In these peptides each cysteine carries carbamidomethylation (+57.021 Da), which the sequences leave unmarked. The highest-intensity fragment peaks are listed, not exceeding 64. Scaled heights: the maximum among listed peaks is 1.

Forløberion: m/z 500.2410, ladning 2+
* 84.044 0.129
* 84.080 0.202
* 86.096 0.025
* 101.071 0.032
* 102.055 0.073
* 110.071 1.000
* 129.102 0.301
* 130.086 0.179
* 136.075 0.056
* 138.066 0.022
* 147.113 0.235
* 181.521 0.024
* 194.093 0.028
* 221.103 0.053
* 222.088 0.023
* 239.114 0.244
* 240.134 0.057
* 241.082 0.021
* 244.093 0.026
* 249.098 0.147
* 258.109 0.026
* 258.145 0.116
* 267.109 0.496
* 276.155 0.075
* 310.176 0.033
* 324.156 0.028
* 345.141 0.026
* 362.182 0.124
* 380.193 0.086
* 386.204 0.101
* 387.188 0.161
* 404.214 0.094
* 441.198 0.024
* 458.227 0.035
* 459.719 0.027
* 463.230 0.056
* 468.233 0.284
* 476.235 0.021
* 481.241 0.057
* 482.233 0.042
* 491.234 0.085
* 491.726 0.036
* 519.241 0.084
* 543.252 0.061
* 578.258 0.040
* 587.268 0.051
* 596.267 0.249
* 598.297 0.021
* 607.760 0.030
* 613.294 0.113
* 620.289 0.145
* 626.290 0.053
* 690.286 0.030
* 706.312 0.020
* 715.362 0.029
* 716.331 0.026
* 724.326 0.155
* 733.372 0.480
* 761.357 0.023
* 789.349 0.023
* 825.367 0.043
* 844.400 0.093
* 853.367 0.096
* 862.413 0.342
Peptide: HELTDQEK [0.99]
Mods: none
Chemical formula: C41H66N12O17
Theoretical neutral mass: 998.4669 Da
Matched intensity: 83%
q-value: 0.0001
Source protein: C3H1-type domain-containing protein (KIW84_065990, A0A9D5AD63)
Position in protein: 386-393
Organism: Pisum sativum
Precursor neutral mass: 998.467 Da
Residues whose order the peaks leave open: none
Labelled peaks: imm(E-H2O) at 84.044; imm(K-NH3) at 84.080; imm(L/I) at 86.096; imm(Q) at 101.071; imm(E) at 102.055; imm(H) at 110.071; y1-H2O at 129.102; y1-NH3 at 130.086; y1 at 147.113; a2 at 239.114; internal-DQ at 244.093; b2-H2O at 249.098; internal-QE at 258.109; y2-H2O at 258.145; b2 at 267.109; y2 at 276.155; internal-TDQ at 345.141; b3-H2O at 362.182; b3 at 380.193; y3-H2O at 386.204; y3-NH3 at 387.188; y3 at 404.214; internal-LTDQ at 458.227; b4-H2O at 463.230; b4 at 481.241; p-H2O^2 at 491.234; p-NH3^2 at 491.726; y4 at 519.241; b5-H2O at 578.258; b5 at 596.267; y5 at 620.289; b6-H2O at 706.312; y6-H2O at 715.362; b6 at 724.326; y6 at 733.372; a7 at 825.367; y7-H2O at 844.400; b7 at 853.367; y7 at 862.413

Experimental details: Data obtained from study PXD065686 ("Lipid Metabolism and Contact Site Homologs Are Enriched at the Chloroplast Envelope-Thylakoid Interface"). The sample was prepared from Lathyrus oleraceus. Experimental condition: material: chloroplast membrane fraction; extract: sucrose gradient membrane fraction, in-gel tryptic digest. The protein sample was treated with trypsin for digestion. The instrument used was Orbitrap Eclipse.